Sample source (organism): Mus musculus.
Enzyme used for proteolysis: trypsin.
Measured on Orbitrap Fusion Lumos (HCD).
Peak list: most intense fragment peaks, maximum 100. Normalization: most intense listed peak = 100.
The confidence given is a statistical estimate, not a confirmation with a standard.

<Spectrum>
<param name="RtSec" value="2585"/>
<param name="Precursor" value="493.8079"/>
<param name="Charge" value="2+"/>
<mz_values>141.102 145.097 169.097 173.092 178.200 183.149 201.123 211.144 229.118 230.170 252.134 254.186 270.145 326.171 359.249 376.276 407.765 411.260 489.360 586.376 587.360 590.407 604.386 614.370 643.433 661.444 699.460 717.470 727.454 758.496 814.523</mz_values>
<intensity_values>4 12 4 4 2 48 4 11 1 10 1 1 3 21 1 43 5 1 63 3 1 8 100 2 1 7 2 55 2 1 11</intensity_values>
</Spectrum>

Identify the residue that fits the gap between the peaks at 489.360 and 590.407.
The gap comes to 101.047. The residue that fits is threonine (T), residue mass 101.048.

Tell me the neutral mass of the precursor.
985.601 Da, where the mass equals 2 times (m/z − 1.00728).

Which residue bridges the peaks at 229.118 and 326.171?
For a gap of 97.053, the match is proline (P), with residue mass 97.053.

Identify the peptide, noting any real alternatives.
DIPATLK(+229.16) (almost certain, 99%)

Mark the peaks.
201.123 → a2
229.118 → b2
230.170 → intact tag
252.134 → int PAT-H2O
270.145 → int PAT
326.171 → b3
359.249 → y1-NH3
376.276 → y1
489.360 → y2
590.407 → y3
643.433 → y4-H2O
661.444 → y4
758.496 → y5

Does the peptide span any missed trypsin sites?
No missed cleavages.

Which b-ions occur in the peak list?
b2 and b3.